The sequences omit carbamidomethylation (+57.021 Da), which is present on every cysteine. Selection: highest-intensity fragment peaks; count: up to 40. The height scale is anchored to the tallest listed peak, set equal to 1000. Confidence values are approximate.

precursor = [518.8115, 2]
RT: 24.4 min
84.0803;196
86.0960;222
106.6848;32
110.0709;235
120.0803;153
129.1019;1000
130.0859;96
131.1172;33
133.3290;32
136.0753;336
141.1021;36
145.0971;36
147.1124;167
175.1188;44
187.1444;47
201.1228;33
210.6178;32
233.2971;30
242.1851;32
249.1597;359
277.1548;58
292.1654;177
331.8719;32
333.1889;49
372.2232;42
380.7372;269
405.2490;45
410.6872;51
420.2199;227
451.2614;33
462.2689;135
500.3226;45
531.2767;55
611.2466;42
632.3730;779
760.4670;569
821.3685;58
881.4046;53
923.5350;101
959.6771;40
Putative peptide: IYKLVSGTR
Confidence: firm
Calculated monoisotopic mass: 1035.6077 Da
Share of listed intensity explained: 61%
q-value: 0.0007
Observed mass: 1035.608 Da
Assignments: 84.0803 imm K-NH3; 86.0960 imm L/I; 136.0753 imm Y; 175.1188 y1; 242.1851 KL internal; 249.1597 a2; 277.1548 b2; 292.1654 YK internal; 333.1889 y3; 372.2232 b7-H2O++; 380.7372 y7++; 405.2490 b3; 420.2199 y4; 462.2689 y8++; 500.3226 b4-H2O; 632.3730 y6; 760.4670 y7; 923.5350 y8

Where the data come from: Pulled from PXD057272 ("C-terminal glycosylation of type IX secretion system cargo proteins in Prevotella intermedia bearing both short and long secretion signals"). Taxonomy: Prevotella intermedia ATCC 25611 = DSM 20706. The sample: strain: ATCC 25611; medium: brain-heart infusion and tryptic soy broth with hemin, vitamin K and cysteine; time: 24 h growth. Protease: trypsin. Recorded on Orbitrap Fusion Lumos.